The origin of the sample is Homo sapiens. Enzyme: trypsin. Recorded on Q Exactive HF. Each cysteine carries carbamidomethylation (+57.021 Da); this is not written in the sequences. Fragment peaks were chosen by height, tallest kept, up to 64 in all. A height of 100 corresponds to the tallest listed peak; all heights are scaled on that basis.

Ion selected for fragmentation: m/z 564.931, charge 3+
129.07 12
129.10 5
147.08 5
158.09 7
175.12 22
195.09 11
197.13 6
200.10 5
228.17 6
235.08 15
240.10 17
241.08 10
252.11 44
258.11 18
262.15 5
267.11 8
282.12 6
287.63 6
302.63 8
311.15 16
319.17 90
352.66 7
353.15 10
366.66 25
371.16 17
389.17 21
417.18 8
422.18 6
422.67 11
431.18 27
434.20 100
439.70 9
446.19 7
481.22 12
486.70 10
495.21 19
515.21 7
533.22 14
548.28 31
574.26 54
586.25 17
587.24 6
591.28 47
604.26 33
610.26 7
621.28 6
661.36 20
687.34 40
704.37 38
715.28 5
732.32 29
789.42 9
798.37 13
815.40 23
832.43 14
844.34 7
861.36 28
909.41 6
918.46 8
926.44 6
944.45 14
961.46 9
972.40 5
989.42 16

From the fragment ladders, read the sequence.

The precursor's neutral mass is 1691.771 Da, given m/z 564.931 and charge 3+.

Starting from water plus a proton (19.018), the y series reads from the C-terminus:
y1 175.12: +156.10 = R
y2 262.15: +87.03 = S
y3 319.17: +57.02 = G
y4 434.20: +115.03 = D
y5 591.28: +157.08 = R(+0.98)
y6 704.37: +113.09 = L/I
y7 832.43: +128.06 = Q
y8 961.46: +129.03 = E
From: last y ion; to: whole peptide (MH+); difference: 731.32 = unidentified residues

From a start of one proton (1.007), the b ions read from the N-terminal end:
b2 252.11: +251.10 = a gap that fits H + N (order open)
b3 389.17: +137.06 = H
b4 446.19: +57.02 = G
b5 533.22: +87.03 = S
b6 604.26: +71.04 = A
b7 732.32: +128.06 = Q
b8 861.36: +129.04 = E
b9 989.42: +128.06 = Q

Together the steps give [251.10 Da]HGSAQEQLR[Deamidated]DGSR, with each open stretch written as its mass. L = Leu or Ile.

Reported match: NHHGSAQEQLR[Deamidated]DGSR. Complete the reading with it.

- NH: calculated 251.102, observed 251.10
Total: 1691.772 Da calculated, 1691.771 Da from the precursor.

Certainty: 90%
Annotated peaks: 158.09 is y1-NH3; 175.12 is y1; 195.09 is b3^2; 200.10 is int(AQ); 235.08 is b2-NH3; 252.11 is b2; 258.11 is b5-H2O^2; 262.15 is y2; 267.11 is b5^2; 282.12 is int(HGS); 287.63 is y5-NH3^2; 302.63 is b6^2; 319.17 is y3; 353.15 is int(HGSA); 366.66 is b7^2; 371.16 is b3-H2O; 389.17 is b3; 422.18 is b8-H2O^2; 422.67 is b8-NH3^2; 431.18 is b8^2; 434.20 is y4; 446.19 is b4; 486.70 is b9-NH3^2; 495.21 is b9^2; 515.21 is b5-H2O; 533.22 is b5; 574.26 is y5-NH3; 586.25 is b6-H2O; 591.28 is y5; 604.26 is b6; 687.34 is y6-NH3; 704.37 is y6; 732.32 is b7; 815.40 is y7-NH3; 832.43 is y7; 844.34 is b8-NH3; 861.36 is b8; 944.45 is y8-NH3; 961.46 is y8; 972.40 is b9-NH3; 989.42 is b9